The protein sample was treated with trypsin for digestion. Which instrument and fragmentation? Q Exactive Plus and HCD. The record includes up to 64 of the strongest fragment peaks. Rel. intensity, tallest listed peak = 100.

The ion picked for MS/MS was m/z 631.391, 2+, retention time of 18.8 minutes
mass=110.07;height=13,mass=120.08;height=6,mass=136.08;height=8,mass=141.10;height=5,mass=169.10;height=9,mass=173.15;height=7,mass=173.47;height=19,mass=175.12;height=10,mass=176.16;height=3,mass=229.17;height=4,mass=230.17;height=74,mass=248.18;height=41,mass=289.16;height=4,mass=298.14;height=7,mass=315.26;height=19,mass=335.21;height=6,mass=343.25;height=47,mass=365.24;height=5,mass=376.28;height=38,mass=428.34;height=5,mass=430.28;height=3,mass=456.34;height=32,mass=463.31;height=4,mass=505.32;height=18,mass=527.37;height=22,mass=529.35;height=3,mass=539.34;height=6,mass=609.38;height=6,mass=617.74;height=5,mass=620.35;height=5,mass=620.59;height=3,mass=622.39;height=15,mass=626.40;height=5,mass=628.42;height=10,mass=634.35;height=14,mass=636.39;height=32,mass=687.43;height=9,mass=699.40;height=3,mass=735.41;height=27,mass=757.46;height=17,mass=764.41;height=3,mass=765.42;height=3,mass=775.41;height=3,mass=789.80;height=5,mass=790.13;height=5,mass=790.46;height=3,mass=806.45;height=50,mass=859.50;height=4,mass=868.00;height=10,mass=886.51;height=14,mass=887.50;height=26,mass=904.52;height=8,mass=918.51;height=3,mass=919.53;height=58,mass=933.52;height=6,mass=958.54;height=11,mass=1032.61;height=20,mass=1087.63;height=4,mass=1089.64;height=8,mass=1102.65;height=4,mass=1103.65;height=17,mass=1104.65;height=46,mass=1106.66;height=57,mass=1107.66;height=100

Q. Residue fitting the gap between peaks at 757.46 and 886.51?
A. Gap of 129.05 observed, consistent with residue mass 129.04 for glutamate (E).

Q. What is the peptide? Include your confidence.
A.
- (tmt)-LLATEEK(tmt): 0.99

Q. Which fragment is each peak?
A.
* 376.28 = y_1
* 505.32 = y_2
* 735.41 = y_4
* 806.45 = y_5
* 919.53 = y_6
* 343.25 = b_1
* 456.34 = b_2
* 527.37 = b_3
* 628.42 = b_4
* 757.46 = b_5
* 886.51 = b_6
* 315.26 = a_1
* 428.34 = a_2
* 622.39 = precursor-H2O^2+
* 230.17 = whole tag

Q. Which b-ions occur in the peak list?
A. b1, b2, b3, b4, b5 and b6.

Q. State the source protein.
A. Nitrate reductase [NADPH] (CTHT_0018340, G0S2S8, Chaetomium thermophilum), residues 489 to 495.

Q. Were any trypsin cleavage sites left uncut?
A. No missed sites.